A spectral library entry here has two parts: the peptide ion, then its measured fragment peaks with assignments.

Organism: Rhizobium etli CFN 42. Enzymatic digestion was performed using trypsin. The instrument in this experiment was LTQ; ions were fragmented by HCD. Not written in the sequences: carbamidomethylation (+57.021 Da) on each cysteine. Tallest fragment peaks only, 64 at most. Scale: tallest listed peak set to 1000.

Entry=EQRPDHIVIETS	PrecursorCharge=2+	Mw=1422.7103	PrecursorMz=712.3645
n	m/z	Intensität	Zuordnung
1	110.072	41	Imm-H
2	120.081	31
3	129.111	66
4	136.076	95
5	175.119	132
6	178.258	227
7	178.267	426
8	185.165	45	int. IV-CO
9	189.088	31	y2-H2O
10	207.098	122	y2
11	207.113	50
12	213.161	66	int. IV
13	232.141	76
14	243.135	85	int. IE
15	299.140	46
16	300.120	43
17	318.130	37	y3-H2O
18	327.135	46
19	344.182	46	int. IET
20	373.173	37	b6-H2O++
21	382.178	286	b6++
22	414.211	36	b3
23	424.723	166
24	429.716	56	b7-H2O++
25	432.220	39
26	438.721	496	b7++
27	474.257	85
28	479.249	97	b8-H2O++
29	484.669	64
30	488.255	642	b8++
31	530.799	40
32	535.793	35	b9-H2O++
33	544.798	123	b9++
34	583.737	30
35	597.231	52
36	600.315	32	b10-H2O++
37	609.318	144	b10++
38	626.290	99	b5
39	630.344	39
40	647.352	149
41	648.355	1000
42	650.836	52	b11-H2O++
43	654.254	42
44	660.282	36
45	660.338	56
46	668.799	98
47	676.273	32
48	681.296	40
49	690.811	58
50	694.349	34
51	695.342	33
52	698.271	40
53	703.358	38	p-H2O++
54	745.338	33	b6-H2O
55	763.350	291	b6
56	848.438	41	a7
57	858.405	45
58	876.435	169	b7
59	947.509	53	a8
60	975.503	251	b8
61	996.452	52
62	1060.588	38	a9
63	1088.590	85	b9
64	1217.636	64	b10
END
P(correct): 99%